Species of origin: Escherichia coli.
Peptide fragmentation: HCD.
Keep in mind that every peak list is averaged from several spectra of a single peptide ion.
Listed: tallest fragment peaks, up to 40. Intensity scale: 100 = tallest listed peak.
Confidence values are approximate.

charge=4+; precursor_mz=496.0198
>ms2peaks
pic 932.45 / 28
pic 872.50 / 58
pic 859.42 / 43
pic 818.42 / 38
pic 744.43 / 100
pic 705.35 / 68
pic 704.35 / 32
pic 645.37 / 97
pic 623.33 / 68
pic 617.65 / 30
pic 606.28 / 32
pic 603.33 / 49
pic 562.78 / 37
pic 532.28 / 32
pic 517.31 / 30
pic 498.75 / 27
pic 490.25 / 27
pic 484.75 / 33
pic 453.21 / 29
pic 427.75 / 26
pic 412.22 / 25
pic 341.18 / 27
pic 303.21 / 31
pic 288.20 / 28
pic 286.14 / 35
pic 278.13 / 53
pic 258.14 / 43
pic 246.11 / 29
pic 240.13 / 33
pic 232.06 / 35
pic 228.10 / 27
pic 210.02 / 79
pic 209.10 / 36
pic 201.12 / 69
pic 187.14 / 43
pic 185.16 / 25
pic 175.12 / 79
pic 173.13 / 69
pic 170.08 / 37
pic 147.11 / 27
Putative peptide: LSQTDRLSAHQVQQTLR (confidence 0.99)
Modifications: none
Molecular formula: C82H141N29O28
Intensity explained: 42%
Protein match: Bifunctional aspartokinase/homoserine dehydrogenase 2 (metL, P00562)
Protein positions: 63-79
Protein's organism: Escherichia coli
Ions assigned: 173.13 is a2 | 175.12 is y1 | 201.12 is b2 | 209.10 is internal AH | 288.20 is y2 | 412.22 is b4-H2O | 427.75 is y7-H2O++ | 517.31 is y4 | 532.28 is y9-NH3++ | 623.33 is y16+++ | 645.37 is y5 | 744.43 is y6 | 872.50 is y7